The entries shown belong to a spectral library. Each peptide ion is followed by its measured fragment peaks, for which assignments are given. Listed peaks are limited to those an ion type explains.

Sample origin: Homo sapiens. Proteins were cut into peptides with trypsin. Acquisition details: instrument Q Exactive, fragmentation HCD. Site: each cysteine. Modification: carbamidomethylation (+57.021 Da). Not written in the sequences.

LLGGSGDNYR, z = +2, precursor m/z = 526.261
136.075 [11] Y immonium
143.118 [13] internal LG-CO
145.061 [2] internal GS
158.092 [2] y1-NH3
171.112 [5] internal LG
175.118 [11] y1
199.180 [100] a2
202.082 [1] internal GGS
227.175 [23] b2
228.133 [2] internal LGG
338.181 [2] y2
452.224 [11] y3
624.272 [6] y5
711.304 [5] y6
768.330 [10] y7
807.340 [2] y8-H2O
808.319 [4] y8-NH3
825.348 [96] y8
938.435 [8] y9
Confidence: confident, 99%